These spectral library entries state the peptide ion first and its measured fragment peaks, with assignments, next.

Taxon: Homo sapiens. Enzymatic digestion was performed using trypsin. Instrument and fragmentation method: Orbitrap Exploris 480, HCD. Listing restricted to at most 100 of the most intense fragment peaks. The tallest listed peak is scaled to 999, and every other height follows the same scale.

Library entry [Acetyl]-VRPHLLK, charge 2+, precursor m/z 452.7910
120.0809 28
129.1023 408 y1-H2O
130.0863 448 y1-NH3
136.0756 29
147.1128 410 y1
191.1432 34
213.1598 82
214.1008 68
223.1440 43
260.1969 131 y2
292.1543 999
322.2125 90
326.2440 88
347.7465 550
373.2816 73 y3
396.1049 66
405.2386 188
433.2330 293
435.2962 51
472.3489 75
532.3018 727 b4
585.4340 136
597.4329 64
617.3903 24 a5
645.3858 352 b5
Chance of being right: 99%

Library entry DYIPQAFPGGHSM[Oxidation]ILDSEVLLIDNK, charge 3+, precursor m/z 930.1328
120.0808 61 imm(F)
129.1022 181 y1-H2O
130.0863 33 y1-NH3
136.0757 68 imm(Y)
147.1128 84 y1
198.1235 127 int(PQ-CO)
226.1185 592 int(PQ)
251.1024 999 a2
261.1555 390 y2
279.0974 775 b2
297.1555 466 int(PQA)
341.1455 31
349.1620 38 int(PGGH)
359.1552 45 y3-NH3
376.1825 277 y3
392.1814 63 b3
416.2291 135
444.2238 224 int(PQAF)
489.2667 227 y4
513.7263 75
556.2718 38
570.2672 63
602.3508 162 y5
657.3447 38
684.3245 43
684.8256 54
696.3141 36
715.4352 135 y6
792.3650 159
794.4020 55
800.0765 157
841.8958 127
842.3953 167
898.9395 92
946.0026 144
977.5015 207 y18(2+)
978.0025 404 y18(2+) iso1
1030.5775 110 y9
1051.5367 134
1087.0555 139
1142.5699 65
1145.6046 115 y10
1167.6124 145
1199.6102 234
1239.5708 41
1258.6906 82 y11
1352.6487 36
1367.6500 22
1368.6473 33
1371.7787 29 y12
1401.7435 20
1455.8102 16
1457.6775 15
1458.6825 16
1465.7356 22
1466.7410 32
1541.8556 24
1578.8230 15
1583.7273 13
1584.7253 18
1605.8372 30 y14
1606.8407 32 y14 iso1
1683.8032 26
1693.8528 20
1731.8726 14
1732.8817 23
1744.9066 13
1795.8806 17
1796.8785 32
1845.9618 16
1890.0059 18 y18-CH4SO
1890.9896 43
1892.9791 13
1909.9462 24
1953.9857 25 y18
1954.9938 60
2023.0299 15
Chance of being right: 99%